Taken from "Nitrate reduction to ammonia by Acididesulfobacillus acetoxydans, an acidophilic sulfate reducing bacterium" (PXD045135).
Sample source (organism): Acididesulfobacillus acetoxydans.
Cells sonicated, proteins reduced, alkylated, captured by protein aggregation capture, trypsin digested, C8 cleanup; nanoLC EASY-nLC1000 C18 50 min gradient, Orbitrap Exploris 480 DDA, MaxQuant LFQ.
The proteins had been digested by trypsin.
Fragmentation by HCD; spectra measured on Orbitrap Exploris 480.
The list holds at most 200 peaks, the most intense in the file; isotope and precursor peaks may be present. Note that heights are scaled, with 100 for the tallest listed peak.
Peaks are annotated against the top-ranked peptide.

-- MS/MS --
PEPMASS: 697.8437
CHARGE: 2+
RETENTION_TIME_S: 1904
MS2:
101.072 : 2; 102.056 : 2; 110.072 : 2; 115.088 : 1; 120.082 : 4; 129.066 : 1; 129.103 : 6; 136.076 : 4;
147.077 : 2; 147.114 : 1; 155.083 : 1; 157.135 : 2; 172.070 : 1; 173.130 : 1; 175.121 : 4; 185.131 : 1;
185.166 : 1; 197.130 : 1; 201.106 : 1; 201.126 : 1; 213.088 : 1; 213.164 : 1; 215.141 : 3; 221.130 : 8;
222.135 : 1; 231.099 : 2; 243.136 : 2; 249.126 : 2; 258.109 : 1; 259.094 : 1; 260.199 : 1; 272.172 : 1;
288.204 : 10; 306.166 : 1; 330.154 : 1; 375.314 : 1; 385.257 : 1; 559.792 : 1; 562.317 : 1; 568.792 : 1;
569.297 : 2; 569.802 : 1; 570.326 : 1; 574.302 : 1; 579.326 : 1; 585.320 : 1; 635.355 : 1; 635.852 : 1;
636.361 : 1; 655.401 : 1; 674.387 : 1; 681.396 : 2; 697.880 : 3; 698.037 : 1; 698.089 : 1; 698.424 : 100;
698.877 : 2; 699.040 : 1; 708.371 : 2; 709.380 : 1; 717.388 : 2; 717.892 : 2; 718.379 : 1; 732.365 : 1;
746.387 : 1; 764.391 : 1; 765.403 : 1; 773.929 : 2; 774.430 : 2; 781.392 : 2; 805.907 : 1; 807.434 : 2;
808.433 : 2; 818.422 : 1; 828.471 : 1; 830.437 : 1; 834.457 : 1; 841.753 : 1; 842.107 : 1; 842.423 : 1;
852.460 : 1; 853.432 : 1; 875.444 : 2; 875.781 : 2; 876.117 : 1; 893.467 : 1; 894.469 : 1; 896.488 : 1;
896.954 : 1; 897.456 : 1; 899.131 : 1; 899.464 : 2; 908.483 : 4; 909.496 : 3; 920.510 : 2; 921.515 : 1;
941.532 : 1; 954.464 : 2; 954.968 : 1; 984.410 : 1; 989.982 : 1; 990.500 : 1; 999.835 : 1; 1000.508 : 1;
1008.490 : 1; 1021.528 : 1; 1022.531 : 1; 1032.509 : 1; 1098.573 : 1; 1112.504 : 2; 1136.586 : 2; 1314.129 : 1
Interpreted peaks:
mz,ion
175.121,y1
120.082,Imm-F
908.483,y8
708.371,y6
807.434,y7
1136.586,y10
102.056,a1
231.099,a2
808.433,y7 isotope
709.380,y6 isotope
559.792,y10-H2O^2+
568.792,y10^2+
579.326,y5
1021.528,y9-H2O
259.094,b2
Call: EEPMTVEGFLSR
ID confidence: 99%
Mods: none | Theoretical neutral mass: 1393.6548 Da | Matched intensity: 11% | Bonds covered: 6 of 11 | From protein: Peroxiredoxin (DEACI_2586, A0A8S0Y3B6) | Protein positions: 168-179 | Organism: Acididesulfobacillus acetoxydans | Neutral mass: 1393.673 Da | Order not fixed by the main ion series: P3-M4, G8-S11